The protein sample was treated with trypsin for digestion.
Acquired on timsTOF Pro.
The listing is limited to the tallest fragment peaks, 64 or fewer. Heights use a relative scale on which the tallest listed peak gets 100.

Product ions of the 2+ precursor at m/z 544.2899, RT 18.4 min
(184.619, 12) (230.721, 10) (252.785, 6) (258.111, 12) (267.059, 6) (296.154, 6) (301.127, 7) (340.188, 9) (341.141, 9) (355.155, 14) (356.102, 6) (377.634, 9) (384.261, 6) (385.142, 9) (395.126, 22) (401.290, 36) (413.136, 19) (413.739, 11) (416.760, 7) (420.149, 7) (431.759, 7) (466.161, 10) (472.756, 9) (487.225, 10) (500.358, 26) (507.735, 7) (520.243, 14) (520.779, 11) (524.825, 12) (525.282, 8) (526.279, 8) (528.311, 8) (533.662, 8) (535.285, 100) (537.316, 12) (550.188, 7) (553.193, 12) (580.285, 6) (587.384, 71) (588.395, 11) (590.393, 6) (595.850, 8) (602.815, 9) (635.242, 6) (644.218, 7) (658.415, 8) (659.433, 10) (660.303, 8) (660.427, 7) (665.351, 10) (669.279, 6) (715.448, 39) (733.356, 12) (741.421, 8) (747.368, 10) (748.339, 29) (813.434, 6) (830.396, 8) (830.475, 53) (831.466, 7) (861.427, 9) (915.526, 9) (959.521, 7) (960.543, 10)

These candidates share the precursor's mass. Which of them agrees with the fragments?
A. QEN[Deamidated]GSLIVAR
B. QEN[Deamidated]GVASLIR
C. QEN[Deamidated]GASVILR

Best fit: C

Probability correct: 99%
Fragment annotation:
precursor-H2O++: 535.285
y5: 587.384
y8: 830.475
y7: 715.448
y3: 401.290
y4: 500.358
b4-NH3: 413.136
b2: 258.111
y6: 658.415
y9: 959.521
b7-H2O: 669.279
b3-NH3: 356.102
y8-NH3: 813.434
y3-NH3: 384.261